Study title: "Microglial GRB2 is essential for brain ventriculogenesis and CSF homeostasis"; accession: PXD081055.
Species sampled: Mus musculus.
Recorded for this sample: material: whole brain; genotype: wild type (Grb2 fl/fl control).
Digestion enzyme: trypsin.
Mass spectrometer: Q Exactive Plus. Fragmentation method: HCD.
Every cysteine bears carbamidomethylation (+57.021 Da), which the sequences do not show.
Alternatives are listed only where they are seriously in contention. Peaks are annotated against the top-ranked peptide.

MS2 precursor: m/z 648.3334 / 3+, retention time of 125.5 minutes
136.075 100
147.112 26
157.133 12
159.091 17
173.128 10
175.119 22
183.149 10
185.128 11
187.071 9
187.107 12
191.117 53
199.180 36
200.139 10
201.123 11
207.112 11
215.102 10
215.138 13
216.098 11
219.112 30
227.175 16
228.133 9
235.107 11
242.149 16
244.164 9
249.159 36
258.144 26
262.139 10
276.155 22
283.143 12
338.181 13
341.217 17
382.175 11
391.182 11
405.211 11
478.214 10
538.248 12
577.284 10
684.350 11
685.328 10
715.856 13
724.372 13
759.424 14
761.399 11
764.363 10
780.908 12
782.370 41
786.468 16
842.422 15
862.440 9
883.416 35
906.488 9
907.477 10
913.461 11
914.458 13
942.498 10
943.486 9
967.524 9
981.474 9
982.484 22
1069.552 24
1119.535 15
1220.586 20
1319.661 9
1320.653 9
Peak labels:
m/z 136.075: imm(Y)
m/z 191.117: a2
m/z 782.370: y6
m/z 883.416: y7
m/z 219.112: b2
m/z 258.144: y2-H2O
m/z 147.112: y1
m/z 982.484: y8
m/z 276.155: y2
m/z 1220.586: y10
m/z 341.217: internal IQV
m/z 242.149: internal IQ
m/z 1119.535: y9
m/z 338.181: internal VTH
m/z 715.856: y12-NH3++
m/z 724.372: y12++
m/z 780.908: y13++
m/z 538.248: y4
m/z 382.175: b3
m/z 235.107: internal AY
m/z 201.123: internal VT
m/z 207.112: internal AY-CO
m/z 391.182: y3
m/z 405.211: internal YIQ
m/z 200.139: internal QV-CO
m/z 685.328: y5
m/z 173.128: internal VT-CO
m/z 764.363: y6-H2O
m/z 228.133: internal QV
m/z 862.440: y14++
m/z 1319.661: y11
Ranking: {"FAYIQVTHVTPFFDEK as its M+1 isotope": "90%"}
Modified residues: none
Molecular formula: C94H132N20O25
Monoisotopic mass: 1940.9672 Da
Explained intensity: 58%